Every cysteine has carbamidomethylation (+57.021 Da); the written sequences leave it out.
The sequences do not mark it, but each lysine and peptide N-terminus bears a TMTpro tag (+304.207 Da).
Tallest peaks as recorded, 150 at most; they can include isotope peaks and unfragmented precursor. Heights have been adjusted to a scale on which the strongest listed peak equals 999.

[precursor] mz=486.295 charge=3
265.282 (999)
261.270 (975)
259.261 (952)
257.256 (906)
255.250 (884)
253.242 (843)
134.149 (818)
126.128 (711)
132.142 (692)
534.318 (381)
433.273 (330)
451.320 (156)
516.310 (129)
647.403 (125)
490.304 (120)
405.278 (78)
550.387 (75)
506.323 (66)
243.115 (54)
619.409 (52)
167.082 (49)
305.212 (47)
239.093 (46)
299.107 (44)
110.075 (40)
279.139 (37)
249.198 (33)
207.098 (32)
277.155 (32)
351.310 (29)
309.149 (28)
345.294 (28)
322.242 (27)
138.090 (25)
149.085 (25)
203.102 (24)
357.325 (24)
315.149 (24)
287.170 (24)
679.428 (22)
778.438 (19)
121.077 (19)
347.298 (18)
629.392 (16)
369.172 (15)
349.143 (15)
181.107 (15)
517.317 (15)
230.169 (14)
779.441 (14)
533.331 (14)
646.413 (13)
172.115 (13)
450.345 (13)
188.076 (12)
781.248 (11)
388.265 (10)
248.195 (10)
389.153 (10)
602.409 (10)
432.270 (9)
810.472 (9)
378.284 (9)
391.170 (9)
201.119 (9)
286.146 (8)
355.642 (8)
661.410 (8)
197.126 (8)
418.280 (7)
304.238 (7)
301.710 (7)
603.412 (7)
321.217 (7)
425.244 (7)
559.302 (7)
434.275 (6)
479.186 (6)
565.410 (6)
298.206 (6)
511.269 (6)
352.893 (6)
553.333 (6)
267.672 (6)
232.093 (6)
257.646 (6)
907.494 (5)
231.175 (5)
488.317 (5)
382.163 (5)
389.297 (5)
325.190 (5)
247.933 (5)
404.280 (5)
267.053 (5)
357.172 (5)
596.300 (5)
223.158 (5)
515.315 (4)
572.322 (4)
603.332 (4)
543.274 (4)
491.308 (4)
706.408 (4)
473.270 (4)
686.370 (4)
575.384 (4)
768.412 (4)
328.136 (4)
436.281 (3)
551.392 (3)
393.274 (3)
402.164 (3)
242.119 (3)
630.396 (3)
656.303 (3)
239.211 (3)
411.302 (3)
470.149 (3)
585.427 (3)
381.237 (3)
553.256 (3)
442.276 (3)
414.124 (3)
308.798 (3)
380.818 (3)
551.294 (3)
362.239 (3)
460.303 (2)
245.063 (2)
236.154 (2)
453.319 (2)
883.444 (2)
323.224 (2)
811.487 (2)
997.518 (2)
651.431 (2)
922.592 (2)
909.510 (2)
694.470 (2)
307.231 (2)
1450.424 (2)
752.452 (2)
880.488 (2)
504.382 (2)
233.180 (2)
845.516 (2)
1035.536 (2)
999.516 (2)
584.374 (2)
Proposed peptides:
* QTLMEVK 0.99
Modified residues: only the fixed ones | Theoretical neutral mass: 1455.8616 Da | Explained intensity: 36% | Bonds covered: 6 of 6 | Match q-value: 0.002 | Neutral mass: 1455.863 Da
Ions assigned:
ion	m/z
reporter	126.128
reporter	132.142
reporter	134.149
cleaved tag	305.212
a1	405.278
b1	433.273
b1 isotope	434.275
y1	451.320
a2	506.323
b2-H2O	516.310
b2-H2O isotope	517.317
b2	534.318
y2	550.387
y2 isotope	551.392
a3	619.409
b3-H2O	629.392
b3-H2O isotope	630.396
b3	647.403
y3-H2O	661.410
y3	679.428
b4	778.438
b4 isotope	779.441
y4	810.472
b5	907.494

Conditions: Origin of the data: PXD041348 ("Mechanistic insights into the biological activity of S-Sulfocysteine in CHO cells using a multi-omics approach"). The specimen is from Cricetulus griseus. Sample conditions: run type: fraction series; strain: CHO-K1 GS; material: cells; extract: tryptic peptides, high pH reversed-phase fraction; fraction: fraction 3. The sample was digested using trypsin. Acquisition instrument: timsTOF Pro.